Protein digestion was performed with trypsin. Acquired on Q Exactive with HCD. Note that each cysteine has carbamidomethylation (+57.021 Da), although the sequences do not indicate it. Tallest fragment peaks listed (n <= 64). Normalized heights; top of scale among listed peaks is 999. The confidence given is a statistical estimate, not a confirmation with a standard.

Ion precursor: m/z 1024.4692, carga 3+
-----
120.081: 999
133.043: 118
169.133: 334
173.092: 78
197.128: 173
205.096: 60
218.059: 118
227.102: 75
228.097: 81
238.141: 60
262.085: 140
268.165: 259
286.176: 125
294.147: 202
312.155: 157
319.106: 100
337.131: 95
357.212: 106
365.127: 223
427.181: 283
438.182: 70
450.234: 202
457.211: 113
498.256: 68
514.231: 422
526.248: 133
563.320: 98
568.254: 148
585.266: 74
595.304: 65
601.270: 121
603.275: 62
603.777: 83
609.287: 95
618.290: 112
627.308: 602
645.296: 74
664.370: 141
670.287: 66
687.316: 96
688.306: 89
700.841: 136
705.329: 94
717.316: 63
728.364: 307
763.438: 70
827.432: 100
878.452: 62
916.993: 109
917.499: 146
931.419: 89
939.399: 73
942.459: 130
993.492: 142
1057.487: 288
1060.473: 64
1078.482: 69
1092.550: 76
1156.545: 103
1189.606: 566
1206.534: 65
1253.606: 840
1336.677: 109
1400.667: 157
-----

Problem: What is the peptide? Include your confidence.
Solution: {"ATIANM[Oxidation]SPEFGATCGFFPVDDVTLGYM[Oxidation]K": 0.99}

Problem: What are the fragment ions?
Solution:
imm. F 120.081
y11 1253.606
y11-CH4SO 1189.606
y4 514.231
internal-PV-CO 169.133
y6 728.364
y9 1057.487
internal-PVDD 427.181
b3-H2O 268.165
internal-CGF 365.127
y2 294.147
y4-CH4SO 450.234
internal-PV 197.128
y12 1400.667
internal-PVD 312.155
y9-CH4SO 993.492
y6-CH4SO 664.370
internal-NM[Oxidation] 262.085
y12 2+ 700.841
internal-PVDDV 526.248
y8 942.459
b3 286.176
b6-NH3 601.270
imm. C(cam) 133.043
internal-CG 218.059
y3 457.211
b6 618.290
y12-CH4SO 1336.677
b4 357.212
y10 1156.545
internal-TCG 319.106
y7 827.432
y5-CH4SO 563.320
b7-H2O 687.316
b7 705.329
b9 931.419
b2 173.092
y10-CH4SO 1092.550
internal-PE 227.102
y7-CH4SO 763.438
b10 1078.482
b12 1206.534
b10-H2O 1060.473
internal-PEFGAT 603.275
internal-FG 205.096